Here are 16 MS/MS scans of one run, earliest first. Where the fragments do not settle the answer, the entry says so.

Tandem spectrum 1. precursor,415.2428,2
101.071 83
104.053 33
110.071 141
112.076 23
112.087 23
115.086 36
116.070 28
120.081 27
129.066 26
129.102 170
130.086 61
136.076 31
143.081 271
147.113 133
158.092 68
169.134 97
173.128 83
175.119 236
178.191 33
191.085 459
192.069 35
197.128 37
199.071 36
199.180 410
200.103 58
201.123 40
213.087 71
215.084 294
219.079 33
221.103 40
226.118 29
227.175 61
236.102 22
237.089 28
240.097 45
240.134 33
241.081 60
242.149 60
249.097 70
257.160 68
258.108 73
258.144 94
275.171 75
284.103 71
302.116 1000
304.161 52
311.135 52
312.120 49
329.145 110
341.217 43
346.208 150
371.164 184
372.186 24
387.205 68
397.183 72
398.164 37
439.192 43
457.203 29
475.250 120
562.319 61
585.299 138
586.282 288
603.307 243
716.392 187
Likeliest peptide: LLQEAQK 75%; LIQEAQK 20%
Assigned peaks for the leading candidate:
101.07: imm(Q)
129.10: y1-H2O+
130.09: y1-NH3+
147.11: y1+
199.18: a2+
227.18: b2+
257.16: y2-H2O+
258.14: y2-NH3+
275.17: y2+
311.14: int. QEA-H2O
329.15: int. QEA
346.21: y3+
457.20: int. QEAQ
475.25: y4+
585.30: y5-H2O+
586.28: y5-NH3+
603.31: y5+
716.39: y6+

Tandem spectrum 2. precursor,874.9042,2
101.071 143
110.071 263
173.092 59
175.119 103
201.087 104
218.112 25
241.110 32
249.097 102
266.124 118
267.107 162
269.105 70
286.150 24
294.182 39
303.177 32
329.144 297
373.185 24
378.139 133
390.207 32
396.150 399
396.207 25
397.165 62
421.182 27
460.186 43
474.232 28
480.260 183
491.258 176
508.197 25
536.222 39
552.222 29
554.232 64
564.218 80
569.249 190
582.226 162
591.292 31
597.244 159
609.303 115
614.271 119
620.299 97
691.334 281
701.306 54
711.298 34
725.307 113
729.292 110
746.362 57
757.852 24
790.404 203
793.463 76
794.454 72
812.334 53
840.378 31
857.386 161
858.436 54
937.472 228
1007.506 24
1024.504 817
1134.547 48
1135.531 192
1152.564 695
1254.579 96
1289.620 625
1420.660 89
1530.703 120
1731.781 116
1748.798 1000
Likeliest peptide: AEQMHQSFVAETSQR 99%
Mods: none; Monoisotopic mass: 1747.7948 Da
Assigned peaks:
101.07: imm(Q)
110.07: imm(H)
173.09: a2+
175.12: y1+
201.09: b2+
241.11: int. MH-CO
266.12: int. HQ
269.11: int. MH
286.15: y2-NH3+
303.18: y2+
329.14: b3+
373.19: y3-NH3+
390.21: y3+
397.17: int. QMH
460.19: b4+
474.23: y4-NH3+
491.26: y4+
569.25: a5+
597.24: b5+
620.30: y5+
691.33: y6+
725.31: b6+
790.40: y7+
812.33: b7+
937.47: y8+
1024.50: y9+
1134.55: y10-H2O+
1135.53: y10-NH3+
1152.56: y10+
1289.62: y11+
1420.66: y12+
1530.70: y13-H2O+
1748.80: precursor+

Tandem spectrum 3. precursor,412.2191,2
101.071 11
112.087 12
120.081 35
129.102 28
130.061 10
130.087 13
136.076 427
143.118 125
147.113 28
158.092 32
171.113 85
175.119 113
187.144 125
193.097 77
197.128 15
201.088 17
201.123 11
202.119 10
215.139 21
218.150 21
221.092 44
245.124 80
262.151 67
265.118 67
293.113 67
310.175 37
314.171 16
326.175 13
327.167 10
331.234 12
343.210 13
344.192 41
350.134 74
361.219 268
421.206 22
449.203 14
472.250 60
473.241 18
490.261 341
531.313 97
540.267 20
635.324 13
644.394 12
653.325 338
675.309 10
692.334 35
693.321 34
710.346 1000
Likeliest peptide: LGYEVSR 99%
Mods: none; Monoisotopic mass: 822.4236 Da
Assigned peaks:
112.09: imm(R-NH3)
136.08: imm(Y)
143.12: a2+
158.09: y1-NH3+
171.11: b2+
175.12: y1+
193.10: int. GY-CO
221.09: int. GY
245.12: y2-NH3+
262.15: y2+
265.12: int. YE-CO
293.11: int. YE
327.17: y5++
343.21: y3-H2O+
344.19: y3-NH3+
350.13: int. GYE
361.22: y3+
449.20: int. GYEV
472.25: y4-H2O+
490.26: y4+
653.33: y5+
692.33: y6-H2O+
693.32: y6-NH3+
710.35: y6+

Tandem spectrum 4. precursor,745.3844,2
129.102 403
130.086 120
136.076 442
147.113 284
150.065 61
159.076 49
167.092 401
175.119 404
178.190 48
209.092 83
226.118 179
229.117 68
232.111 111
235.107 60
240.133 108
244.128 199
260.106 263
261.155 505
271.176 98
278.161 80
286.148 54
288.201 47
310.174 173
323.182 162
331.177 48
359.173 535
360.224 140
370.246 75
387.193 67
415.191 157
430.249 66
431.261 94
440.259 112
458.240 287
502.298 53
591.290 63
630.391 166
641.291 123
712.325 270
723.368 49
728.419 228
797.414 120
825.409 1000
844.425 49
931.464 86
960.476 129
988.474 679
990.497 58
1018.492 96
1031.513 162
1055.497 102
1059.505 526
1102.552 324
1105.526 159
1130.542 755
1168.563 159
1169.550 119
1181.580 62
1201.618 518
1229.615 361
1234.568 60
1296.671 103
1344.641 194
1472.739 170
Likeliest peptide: REEPEALYAAVNK 99%
Mods: none; Monoisotopic mass: 1488.7573 Da
Assigned peaks:
129.10: y1-H2O+
130.09: y1-NH3+
136.08: imm(Y)
147.11: y1+
235.11: int. YA
244.13: y2-NH3+
261.16: y2+
286.15: b2+
360.22: y3+
415.19: b3+
431.26: y4+
502.30: y5+
641.29: b5+
712.33: b6+
797.41: a7+
825.41: b7+
960.48: a8+
988.47: b8+
1031.51: a9+
1059.51: b9+
1102.55: a10+
1130.54: b10+
1201.62: a11+
1229.62: b11+

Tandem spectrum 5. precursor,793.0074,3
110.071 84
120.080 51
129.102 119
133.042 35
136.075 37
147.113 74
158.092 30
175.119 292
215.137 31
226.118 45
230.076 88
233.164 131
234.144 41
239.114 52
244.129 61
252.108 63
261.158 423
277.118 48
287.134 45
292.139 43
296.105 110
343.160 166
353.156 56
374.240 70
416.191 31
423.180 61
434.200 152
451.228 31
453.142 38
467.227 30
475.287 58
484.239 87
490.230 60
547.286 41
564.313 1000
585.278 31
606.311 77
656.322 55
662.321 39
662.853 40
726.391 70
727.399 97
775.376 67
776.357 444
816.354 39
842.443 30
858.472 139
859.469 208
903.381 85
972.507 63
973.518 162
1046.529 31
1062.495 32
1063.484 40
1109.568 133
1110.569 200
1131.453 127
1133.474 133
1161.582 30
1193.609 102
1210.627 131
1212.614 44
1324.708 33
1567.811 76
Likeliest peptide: C(cam)YEAGHLENGITESC(cam)ATSYSK 90%
Mods: carbamidomethylation on C1 and carbamidomethylation on C15; Monoisotopic mass: 2375.9998 Da
Assigned peaks:
110.07: imm(H)
129.10: y1-H2O+
133.04: a1+
136.08: imm(Y)
147.11: y1+
234.14: y2+
296.11: a2+
453.14: b3+
484.24: y4+
585.28: y5+
656.32: y6+
816.35: y7+
903.38: y8+
1131.45: b10+
1133.47: y10+

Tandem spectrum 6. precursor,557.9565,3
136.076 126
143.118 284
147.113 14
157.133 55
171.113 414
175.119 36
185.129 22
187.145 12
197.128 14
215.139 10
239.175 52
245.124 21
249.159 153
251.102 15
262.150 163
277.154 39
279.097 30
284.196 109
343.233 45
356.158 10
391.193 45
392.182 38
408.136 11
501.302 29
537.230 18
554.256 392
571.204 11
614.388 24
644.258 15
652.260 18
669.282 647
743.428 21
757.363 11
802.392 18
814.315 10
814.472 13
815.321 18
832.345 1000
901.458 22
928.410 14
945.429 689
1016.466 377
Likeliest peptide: NGNDKDITAELSAPVK 90%
Mods: none; Monoisotopic mass: 1670.8475 Da
Assigned peaks:
147.11: y1+
343.23: y3+
501.30: y5+
614.39: y6+
644.26: b6+
743.43: y7+
814.47: y8+

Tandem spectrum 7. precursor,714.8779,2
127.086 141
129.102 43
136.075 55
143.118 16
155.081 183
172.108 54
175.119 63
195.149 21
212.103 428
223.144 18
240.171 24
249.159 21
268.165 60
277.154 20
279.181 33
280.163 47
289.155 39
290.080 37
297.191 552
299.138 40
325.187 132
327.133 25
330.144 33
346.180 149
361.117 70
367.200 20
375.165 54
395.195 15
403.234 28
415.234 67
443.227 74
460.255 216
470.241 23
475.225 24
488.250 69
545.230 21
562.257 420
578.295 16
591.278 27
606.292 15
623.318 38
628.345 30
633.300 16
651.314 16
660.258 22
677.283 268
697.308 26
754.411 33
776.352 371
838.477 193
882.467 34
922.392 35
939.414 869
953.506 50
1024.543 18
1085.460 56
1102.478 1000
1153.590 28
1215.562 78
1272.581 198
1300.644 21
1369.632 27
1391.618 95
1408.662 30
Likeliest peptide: KFEADPLPENIR 90%
Mods: none; Monoisotopic mass: 1427.7409 Da
Assigned peaks:
175.12: y1+
591.28: b5+
628.35: y5+
838.48: y7+
953.51: y8+
1024.54: y9+
1153.59: y10+
1300.64: y11+

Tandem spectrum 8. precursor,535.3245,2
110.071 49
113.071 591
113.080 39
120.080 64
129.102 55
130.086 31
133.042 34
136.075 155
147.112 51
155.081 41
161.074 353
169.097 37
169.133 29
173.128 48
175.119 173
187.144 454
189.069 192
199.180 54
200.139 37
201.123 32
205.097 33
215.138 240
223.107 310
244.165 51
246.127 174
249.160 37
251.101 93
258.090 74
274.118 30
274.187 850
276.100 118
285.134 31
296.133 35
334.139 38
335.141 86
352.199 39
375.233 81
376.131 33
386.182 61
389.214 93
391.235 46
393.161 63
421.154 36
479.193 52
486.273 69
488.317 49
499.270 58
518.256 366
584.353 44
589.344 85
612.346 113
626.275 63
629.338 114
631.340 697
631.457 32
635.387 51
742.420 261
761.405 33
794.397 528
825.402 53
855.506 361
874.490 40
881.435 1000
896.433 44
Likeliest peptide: TLILTHFPK 99%
Mods: none; Monoisotopic mass: 1068.6332 Da
Assigned peaks:
110.07: imm(H)
120.08: imm(F)
129.10: y1-H2O+
130.09: y1-NH3+
147.11: y1+
187.14: a2+
215.14: b2+
244.17: y2+
391.24: y3+
629.34: y5+
742.42: y6+
855.51: y7+

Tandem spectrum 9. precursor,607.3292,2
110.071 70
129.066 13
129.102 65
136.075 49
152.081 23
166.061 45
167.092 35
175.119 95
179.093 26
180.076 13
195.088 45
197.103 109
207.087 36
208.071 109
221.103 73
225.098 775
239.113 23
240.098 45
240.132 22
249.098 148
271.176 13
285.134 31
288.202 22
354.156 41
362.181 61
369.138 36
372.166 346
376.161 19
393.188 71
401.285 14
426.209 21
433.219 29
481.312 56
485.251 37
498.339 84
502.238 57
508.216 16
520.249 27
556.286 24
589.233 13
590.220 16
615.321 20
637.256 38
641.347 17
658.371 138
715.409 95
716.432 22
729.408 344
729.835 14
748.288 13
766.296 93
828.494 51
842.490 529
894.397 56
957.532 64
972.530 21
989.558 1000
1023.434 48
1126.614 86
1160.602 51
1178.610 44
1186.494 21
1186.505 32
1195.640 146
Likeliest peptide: SHFLAC(cam)PLLR 99%
Mods: carbamidomethylation on C6; Monoisotopic mass: 1212.6437 Da
Assigned peaks:
110.07: imm(H)
175.12: y1+
197.10: a2+
207.09: b2-H2O+
225.10: b2+
271.18: y2-NH3+
285.13: int. HF
288.20: y2+
354.16: b3-H2O+
372.17: b3+
401.29: y3+
481.31: y4-NH3+
485.25: b4+
498.34: y4+
556.29: b5+
641.35: y5-NH3+
658.37: y5+
729.41: y6+
842.49: y7+
972.53: y8-NH3+
989.56: y8+
1126.61: y9+

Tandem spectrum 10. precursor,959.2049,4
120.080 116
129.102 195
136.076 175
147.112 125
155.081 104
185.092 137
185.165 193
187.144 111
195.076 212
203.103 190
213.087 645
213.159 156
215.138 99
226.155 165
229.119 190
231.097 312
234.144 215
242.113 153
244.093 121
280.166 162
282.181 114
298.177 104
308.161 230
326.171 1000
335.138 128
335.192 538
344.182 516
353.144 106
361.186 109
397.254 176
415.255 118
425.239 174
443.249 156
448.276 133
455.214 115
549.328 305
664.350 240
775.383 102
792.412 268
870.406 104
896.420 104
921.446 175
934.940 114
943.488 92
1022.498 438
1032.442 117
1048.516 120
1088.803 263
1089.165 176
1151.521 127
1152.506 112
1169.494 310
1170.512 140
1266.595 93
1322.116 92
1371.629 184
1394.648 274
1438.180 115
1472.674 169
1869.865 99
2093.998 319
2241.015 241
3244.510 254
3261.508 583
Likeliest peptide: ETLVEPGSFSQQNGEHPKPALDTGYETEQDTITSK 99%
Mods: none; Monoisotopic mass: 3832.7915 Da
Assigned peaks:
120.08: imm(F)
129.10: y1-H2O+
136.08: imm(Y)
147.11: y1+
155.08: int. PG
185.17: int. LV-CO
187.14: int. TL-CO
203.10: a2+
213.09: b2-H2O+
213.16: int. LV
215.14: int. TL
226.16: int. PK
229.12: int. VE
231.10: b2+
234.14: y2+
242.11: int. PGS
244.09: int. QD
282.18: int. PAL
326.17: b3-H2O+
335.19: y3+
344.18: b3+
415.26: a4+
425.24: b4-H2O+
443.25: b4+
448.28: y4+
549.33: y5+
664.35: y6+
775.38: y7-NH3+
792.41: y7+
921.45: y8+
934.94: y17++
1022.50: y9+
1371.63: y12+
1472.67: y13+
3244.51: y30-H2O+

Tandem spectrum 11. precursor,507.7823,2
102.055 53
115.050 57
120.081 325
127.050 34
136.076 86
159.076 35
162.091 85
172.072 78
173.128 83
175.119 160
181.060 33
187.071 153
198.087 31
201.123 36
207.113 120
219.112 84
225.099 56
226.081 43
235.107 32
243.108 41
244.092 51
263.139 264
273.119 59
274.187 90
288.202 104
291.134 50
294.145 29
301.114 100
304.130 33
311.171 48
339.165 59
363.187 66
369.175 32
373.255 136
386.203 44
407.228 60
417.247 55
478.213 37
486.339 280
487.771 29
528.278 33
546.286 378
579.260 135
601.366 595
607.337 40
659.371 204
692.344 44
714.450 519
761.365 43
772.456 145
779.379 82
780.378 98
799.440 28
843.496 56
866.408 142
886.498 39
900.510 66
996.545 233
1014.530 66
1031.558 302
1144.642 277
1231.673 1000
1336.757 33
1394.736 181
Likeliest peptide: GGGELDLVVR 99%
Mods: none; Monoisotopic mass: 1013.5506 Da
Assigned peaks:
102.06: imm(E)
115.05: b2+
172.07: b3+
175.12: y1+
226.08: int. GGE-H2O
244.09: int. GGE
273.12: a4+
274.19: y2+
301.11: b4+
373.26: y3+
486.34: y4+
601.37: y5+
714.45: y6+
843.50: y7+
900.51: y8+

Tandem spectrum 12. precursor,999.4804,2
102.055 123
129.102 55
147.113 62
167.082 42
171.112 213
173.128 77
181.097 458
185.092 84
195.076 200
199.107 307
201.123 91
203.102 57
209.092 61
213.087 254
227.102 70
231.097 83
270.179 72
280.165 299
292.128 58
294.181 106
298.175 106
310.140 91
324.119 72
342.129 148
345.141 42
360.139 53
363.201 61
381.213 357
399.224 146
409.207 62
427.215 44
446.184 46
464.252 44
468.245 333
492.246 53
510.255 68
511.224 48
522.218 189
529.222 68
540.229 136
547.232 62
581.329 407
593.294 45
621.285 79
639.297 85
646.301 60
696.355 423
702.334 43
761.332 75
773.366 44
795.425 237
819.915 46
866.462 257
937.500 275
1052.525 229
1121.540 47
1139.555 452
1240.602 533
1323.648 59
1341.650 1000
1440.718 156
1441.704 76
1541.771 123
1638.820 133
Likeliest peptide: ETEPTVTTSDAAVDLSSFK 99%
Mods: none; Monoisotopic mass: 1996.9477 Da
Assigned peaks:
102.06: a1+
129.10: y1-H2O+
147.11: y1+
171.11: int. AV
173.13: int. TV-CO
181.10: int. PT-H2O
199.11: int. PT
201.12: int. TV
203.10: a2+
209.09: int. EP-H2O
213.09: b2-H2O+
227.10: int. EP
231.10: b2+
280.17: int. PTV-H2O
294.18: y2+
298.18: int. PTV
342.13: b3-H2O+
345.14: int. SDAA
360.14: b3+
363.20: y3-H2O+
381.21: y3+
399.22: int. PTVT
427.22: int. EPTV
468.25: y4+
540.23: b5-H2O+
581.33: y5+
639.30: b6-H2O+
696.36: y6+
795.43: y7+
819.92: y16++
866.46: y8+
937.50: y9+
1052.53: y10+
1121.54: y11-H2O+
1139.56: y11+
1240.60: y12+
1323.65: y13-H2O+
1341.65: y13+
1440.72: y14+
1541.77: y15+
1638.82: y16+

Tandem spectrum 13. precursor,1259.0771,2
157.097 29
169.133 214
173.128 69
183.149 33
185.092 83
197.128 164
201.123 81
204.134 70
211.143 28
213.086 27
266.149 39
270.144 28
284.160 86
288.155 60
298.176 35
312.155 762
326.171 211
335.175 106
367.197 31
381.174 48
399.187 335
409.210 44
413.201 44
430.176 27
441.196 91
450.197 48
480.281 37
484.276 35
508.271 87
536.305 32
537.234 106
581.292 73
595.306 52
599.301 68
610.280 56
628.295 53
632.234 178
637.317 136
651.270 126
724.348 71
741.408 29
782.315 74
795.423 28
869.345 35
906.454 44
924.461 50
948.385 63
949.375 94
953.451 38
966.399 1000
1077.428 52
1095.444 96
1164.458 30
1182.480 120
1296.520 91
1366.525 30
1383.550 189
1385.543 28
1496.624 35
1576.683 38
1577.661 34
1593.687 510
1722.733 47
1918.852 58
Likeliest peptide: SLSPVDPVEPISNSEPSMNSDMGK 99%
Mods: none; Monoisotopic mass: 2516.1411 Da
Assigned peaks:
157.10: int. SP-CO
169.13: int. PV-CO
173.13: a2+
183.15: int. PI-CO
185.09: int. SP
197.13: int. PV
201.12: b2+
204.13: y2+
211.14: int. PI
213.09: int. DP
266.15: int. SPV-H2O
270.14: b3-H2O+
284.16: int. SPV
288.16: b3+
298.18: int. LSP
312.16: int. PVD
326.17: int. PVE
335.18: y3+
367.20: b4-H2O+
399.19: int. SPVD
409.21: int. PVDP
430.18: int. PSMN
441.20: int. DPVE
450.20: y4+
484.28: b5+
536.31: int. PVEPI
537.23: y5+
581.29: b6-H2O+
599.30: b6+
628.30: int. PISNSE
632.23: int. PSMNSD
637.32: int. PVDPVE
651.27: y6+
782.32: y7+
795.42: b8+
869.35: y8+
906.45: b9-H2O+
924.46: b9+
948.39: y9-H2O+
949.38: y9-NH3+
966.40: y9+
1077.43: y10-H2O+
1095.44: y10+
1164.46: y11-H2O+
1182.48: y11+
1296.52: y12+
1366.53: y13-NH3+
1383.55: y13+
1496.62: y14+
1593.69: y15+
1722.73: y16+
1918.85: y18+

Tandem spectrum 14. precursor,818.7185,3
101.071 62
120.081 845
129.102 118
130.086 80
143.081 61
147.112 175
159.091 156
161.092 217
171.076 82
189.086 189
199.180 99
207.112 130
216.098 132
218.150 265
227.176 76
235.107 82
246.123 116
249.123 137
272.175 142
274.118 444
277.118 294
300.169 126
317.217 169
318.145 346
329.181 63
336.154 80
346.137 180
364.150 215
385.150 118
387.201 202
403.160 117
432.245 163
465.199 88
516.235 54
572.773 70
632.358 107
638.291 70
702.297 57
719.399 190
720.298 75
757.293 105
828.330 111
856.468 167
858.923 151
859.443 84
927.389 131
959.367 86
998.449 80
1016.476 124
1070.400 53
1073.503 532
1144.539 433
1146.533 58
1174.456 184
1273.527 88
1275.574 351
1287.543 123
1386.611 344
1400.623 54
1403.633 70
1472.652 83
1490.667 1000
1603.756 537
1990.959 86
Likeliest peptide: TSFESWIISQMAGC(cam)HSSIDVAK 99%
Mods: carbamidomethylation on C14; Monoisotopic mass: 2453.1355 Da
Assigned peaks:
101.07: imm(Q)
120.08: imm(F)
129.10: y1-H2O+
130.09: y1-NH3+
147.11: y1+
159.09: imm(W)
161.09: a2+
171.08: b2-H2O+
189.09: b2+
199.18: int. II-CO
207.11: int. SF-CO
216.10: int. SQ
218.15: y2+
227.18: int. II
235.11: int. SF
246.12: int. SW-CO
249.12: int. FE-CO
272.18: int. WI-CO
274.12: int. SW
277.12: int. FE
300.17: int. WI
317.22: y3+
318.15: b3-H2O+
329.18: int. ISQ
336.15: b3+
346.14: int. SFE-H2O
364.15: int. SFE
385.15: int. ESW-H2O
387.20: int. SWI
403.16: int. ESW
432.25: y4+
465.20: b4+
572.77: y11++
632.36: y6+
638.29: y12++
719.40: y7+
720.30: b6-H2O+
858.92: y16++
1016.48: y9+
1073.50: y10+
1144.54: y11+
1275.57: y12+
1386.61: y13-NH3+
1403.63: y13+
1472.65: y14-H2O+
1490.67: y14+
1603.76: y15+

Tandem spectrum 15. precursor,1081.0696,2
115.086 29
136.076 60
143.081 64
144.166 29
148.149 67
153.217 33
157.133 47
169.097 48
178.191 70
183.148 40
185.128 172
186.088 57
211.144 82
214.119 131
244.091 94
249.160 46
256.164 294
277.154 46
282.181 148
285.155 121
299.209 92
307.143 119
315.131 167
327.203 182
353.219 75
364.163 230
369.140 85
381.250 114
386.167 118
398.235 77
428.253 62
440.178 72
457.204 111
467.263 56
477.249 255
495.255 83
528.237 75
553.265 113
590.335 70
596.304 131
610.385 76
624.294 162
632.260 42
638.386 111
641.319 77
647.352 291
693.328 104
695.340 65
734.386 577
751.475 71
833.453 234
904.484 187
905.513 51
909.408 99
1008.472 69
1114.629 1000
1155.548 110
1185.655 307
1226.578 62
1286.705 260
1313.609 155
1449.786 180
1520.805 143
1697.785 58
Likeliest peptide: LAAAANEAYTAPLAVSGLLGC(cam)K 99%
Mods: carbamidomethylation on C21; Monoisotopic mass: 2160.1249 Da
Assigned peaks:
115.09: int. AA-CO
136.08: imm(Y)
143.08: int. AA
157.13: a2+
169.10: int. AP
183.15: int. PL-CO
185.13: b2+
186.09: int. AN
211.14: int. PL
214.12: int. AAA
244.09: int. NE
256.16: b3+
282.18: int. APL
285.16: int. AAAA
299.21: a4+
307.14: y2+
315.13: int. ANE
327.20: b4+
353.22: int. APLA
364.16: y3+
381.25: int. PLAV
386.17: int. AANE
398.24: b5+
477.25: y4+
495.26: b6-NH3+
590.34: y5+
624.29: b7-NH3+
641.32: b7+
647.35: y6+
695.34: b8-NH3+
734.39: y7+
833.45: y8+
904.48: y9+
1114.63: y11+
1185.66: y12+
1286.71: y13+
1449.79: y14+
1520.81: y15+

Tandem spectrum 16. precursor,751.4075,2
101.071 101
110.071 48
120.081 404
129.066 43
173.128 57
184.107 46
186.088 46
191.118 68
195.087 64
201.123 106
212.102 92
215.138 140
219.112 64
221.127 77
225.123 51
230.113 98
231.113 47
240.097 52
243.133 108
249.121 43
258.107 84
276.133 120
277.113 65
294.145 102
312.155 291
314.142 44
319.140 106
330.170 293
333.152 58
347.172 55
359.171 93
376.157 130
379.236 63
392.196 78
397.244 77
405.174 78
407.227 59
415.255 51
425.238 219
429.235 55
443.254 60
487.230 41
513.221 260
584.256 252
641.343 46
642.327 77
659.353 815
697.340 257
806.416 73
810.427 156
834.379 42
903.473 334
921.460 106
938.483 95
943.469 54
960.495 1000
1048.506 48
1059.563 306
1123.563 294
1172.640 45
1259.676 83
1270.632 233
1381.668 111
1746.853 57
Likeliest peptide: ELSLVGPFPGLNMK 99%
Mods: none; Monoisotopic mass: 1500.8010 Da
Assigned peaks:
120.08: imm(F)
173.13: int. LS-CO
201.12: int. LS
215.14: a2+
225.12: b2-H2O+
243.13: b2+
312.16: b3-H2O+
330.17: b3+
392.20: y3+
415.26: a4+
425.24: b4-H2O+
443.25: b4+
642.33: y6-NH3+
659.35: y6+
806.42: y7+
903.47: y8+
943.47: y9-NH3+
960.50: y9+
1059.56: y10+
1172.64: y11+
1259.68: y12+

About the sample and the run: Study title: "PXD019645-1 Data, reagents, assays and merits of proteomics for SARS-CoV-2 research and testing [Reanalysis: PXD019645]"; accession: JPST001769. The protease here was trypsin. Recorded on Orbitrap Fusion Lumos.